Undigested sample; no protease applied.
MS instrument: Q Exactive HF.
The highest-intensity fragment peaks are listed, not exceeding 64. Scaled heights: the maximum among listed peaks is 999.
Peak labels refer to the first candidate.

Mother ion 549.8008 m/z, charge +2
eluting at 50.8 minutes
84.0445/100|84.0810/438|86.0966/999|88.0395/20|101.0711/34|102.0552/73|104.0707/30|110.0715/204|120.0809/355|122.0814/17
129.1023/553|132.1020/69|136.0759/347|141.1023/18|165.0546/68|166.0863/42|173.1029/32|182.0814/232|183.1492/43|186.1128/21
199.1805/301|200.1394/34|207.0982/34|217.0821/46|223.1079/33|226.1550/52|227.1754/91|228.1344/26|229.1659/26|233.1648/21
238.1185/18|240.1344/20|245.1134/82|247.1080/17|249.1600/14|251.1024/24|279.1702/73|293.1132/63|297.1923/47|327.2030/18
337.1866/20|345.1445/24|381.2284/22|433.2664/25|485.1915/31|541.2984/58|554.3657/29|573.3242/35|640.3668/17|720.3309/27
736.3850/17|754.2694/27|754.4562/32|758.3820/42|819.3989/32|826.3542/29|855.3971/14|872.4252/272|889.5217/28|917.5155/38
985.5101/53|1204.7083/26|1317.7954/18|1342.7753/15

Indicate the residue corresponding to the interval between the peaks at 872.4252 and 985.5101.
Observed 113.0849, residue mass 113.0841, matched to leucine or isoleucine (L/I).

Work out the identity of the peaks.
182.0814: y1 +Y, 345.1445: y2 +Y, 758.3820: y6, 872.4252: y7 +N, 985.5101: y8 +L, 227.1754: b2 +IL, 754.4562: b7, 917.5155: b8 +Y, 855.3971: y7-NH3, 199.1805: a2, 889.5217: a8, 200.1394: int(LN-CO), 223.1079: int(SY-CO), 228.1344: int(LN), 251.1024: int(SY), 86.0966: imm L/I, 136.0759: imm Y

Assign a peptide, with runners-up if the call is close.
ILNGRISYY
ID confidence: very strong
Other contenders: -

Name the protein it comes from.
Complement receptor type 2 (CR2, P20023, Homo sapiens), residues 29 to 37.

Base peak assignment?
The ion imm L/I accounts for m/z 86.0966: the immonium ion of leucine or isoleucine.

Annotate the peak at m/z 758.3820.
m/z 758.3820 is assigned as y6, that is, the last 6 residues (GRISYY), charge 1+.